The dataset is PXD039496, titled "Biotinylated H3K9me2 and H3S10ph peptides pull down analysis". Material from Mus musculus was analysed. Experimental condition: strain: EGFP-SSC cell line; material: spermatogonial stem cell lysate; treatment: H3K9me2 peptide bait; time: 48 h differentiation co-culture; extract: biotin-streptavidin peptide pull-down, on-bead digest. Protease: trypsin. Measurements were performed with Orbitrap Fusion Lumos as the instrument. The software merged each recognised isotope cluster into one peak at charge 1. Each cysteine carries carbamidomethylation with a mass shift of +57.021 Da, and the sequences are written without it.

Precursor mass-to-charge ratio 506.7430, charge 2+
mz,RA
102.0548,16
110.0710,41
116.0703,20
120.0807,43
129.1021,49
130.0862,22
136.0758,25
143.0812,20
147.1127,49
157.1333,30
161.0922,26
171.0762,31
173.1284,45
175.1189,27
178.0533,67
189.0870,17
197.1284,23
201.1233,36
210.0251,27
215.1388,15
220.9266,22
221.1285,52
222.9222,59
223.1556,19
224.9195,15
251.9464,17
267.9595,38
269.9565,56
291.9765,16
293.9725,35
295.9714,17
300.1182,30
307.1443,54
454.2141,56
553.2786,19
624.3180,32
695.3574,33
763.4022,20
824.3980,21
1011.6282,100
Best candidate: STEAAVFCK
Assignment confidence: almost certain
Monoisotopic mass: 1011.4695 Da; Precursor error: +1.9 ppm; Matched intensity: 37%; Source protein: Transcription termination factor 1 (Ttf1, Q62187); Protein positions: 296-304; Taxon: Mus musculus
Assigned peaks: 147.11 is y1, 307.14 is y2, 454.21 is y3, 553.28 is y4, 624.32 is y5, 695.36 is y6, 824.40 is y7, 189.09 is b2, 129.10 is y1-H2O, 130.09 is y1-NH3, 171.08 is b2-H2O, 300.12 is b3-H2O, 161.09 is a2, 102.05 is immonium E, 120.08 is immonium F